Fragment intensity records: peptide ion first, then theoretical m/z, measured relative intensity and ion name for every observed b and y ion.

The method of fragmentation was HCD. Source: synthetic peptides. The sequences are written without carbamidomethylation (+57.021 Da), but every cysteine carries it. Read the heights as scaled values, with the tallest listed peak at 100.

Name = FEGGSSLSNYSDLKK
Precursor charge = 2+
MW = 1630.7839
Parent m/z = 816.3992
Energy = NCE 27
    147.113=10 (y1)
    275.208=10 (y2)
    277.118=37 (b2)
    334.140=9 (b3)
    388.292=14 (y3)
    391.161=5 (b4)
    478.193=6 (b5)
    503.319=6 (y4)
    565.225=3 (b6)
    577.806=3 (y10++)
    590.351=14 (y5)
    621.322=5 (y11++)
    649.833=8 (y12++)
    678.344=100 (y13++)
    742.865=30 (y14++)
    753.414=11 (y6)
    765.341=2 (b8)
    867.457=16 (y7)
    879.384=2 (b9)
    954.489=58 (y8)
    1042.448=3 (b10)
    1067.573=20 (y9)
    1154.605=26 (y10)
    1241.637=14 (y11)
    1244.507=6 (b12)
    1298.659=8 (y12)
    1355.680=44 (y13)
    1357.591=4 (b13)
    1485.686=3 (b14)
END

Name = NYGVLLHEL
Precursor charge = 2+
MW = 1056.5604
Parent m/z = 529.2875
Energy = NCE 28
    132.102=5 (y1)
    261.145=2 (y2)
    278.114=40 (b2)
    335.135=22 (b3)
    398.203=43 (y3)
    434.203=5 (b4)
    472.266=6 (y8++)
    511.287=20 (y4)
    624.372=38 (y5)
    723.440=14 (y6)
    780.461=100 (y7)
    926.473=1 (b8)
    943.525=5 (y8)
END

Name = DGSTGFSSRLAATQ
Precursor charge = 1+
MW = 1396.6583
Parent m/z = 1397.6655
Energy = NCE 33
    147.076=1 (y1)
    248.124=2 (y2)
    418.157=2 (b5)
    503.282=1 (y5)
    565.225=4 (b6)
    652.257=2 (b7)
    659.383=2 (y6)
    746.416=5 (y7)
    833.448=3 (y8)
    895.390=12 (b9)
    1008.474=3 (b10)
    1037.537=5 (y10)
    1079.512=3 (b11)
    1138.585=2 (y11)
    1150.549=2 (b12)
    1225.617=2 (y12)
    1251.596=8 (b13)
    1282.639=100 (y13)
END

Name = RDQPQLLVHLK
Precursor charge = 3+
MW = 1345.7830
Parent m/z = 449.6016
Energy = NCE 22
    147.113=7 (y1)
    200.601=3 (b3++)
    248.666=3 (y4++)
    249.127=9 (b4++)
    260.197=9 (y2)
    272.135=7 (b2)
    305.208=17 (y5++)
    313.156=52 (b5++)
    361.750=11 (y6++)
    369.698=23 (b6++)
    397.256=14 (y3)
    400.194=100 (b3)
    426.240=6 (b7++)
    474.305=23 (y8++)
    496.324=53 (y4)
    497.247=4 (b4)
    544.304=13 (b9++)
    600.846=7 (b10++)
    609.408=98 (y5)
    625.305=59 (b5)
    722.492=99 (y6)
    738.389=29 (b6)
    850.551=7 (y7)
    851.473=4 (b7)
    950.542=3 (b8)
END

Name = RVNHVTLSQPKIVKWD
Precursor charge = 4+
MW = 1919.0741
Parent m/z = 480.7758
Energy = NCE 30
    134.045=2 (y1)
    254.143=63 (b4++)
    256.177=1 (b2)
    303.175=11 (b8+++)
    303.677=30 (b5++)
    320.124=20 (y2)
    354.201=15 (b6++)
    370.220=27 (b3)
    410.743=13 (b7++)
    420.911=2 (b11+++)
    443.263=21 (y7++)
    448.219=14 (y3)
    454.259=16 (b8++)
    458.605=4 (b12+++)
    491.628=2 (b13+++)
    507.279=100 (b4)
    517.628=4 (y13+++)
    518.288=11 (b9++)
    534.326=5 (b14+++)
    547.287=10 (y4)
    550.809=14 (y9++)
    555.642=2 (y14+++)
    566.815=2 (b10++)
    606.347=7 (b5)
    607.351=13 (y10++)
    630.862=2 (b11++)
    657.874=55 (y11++)
    660.372=8 (y5)
    687.404=4 (b12++)
    707.395=8 (b6)
    736.938=4 (b13++)
    775.938=2 (y13++)
    788.466=2 (y6)
    820.479=1 (b7)
    885.519=10 (y7)
    907.511=3 (b8)
    1035.569=2 (b9)
    1100.610=4 (y9)
END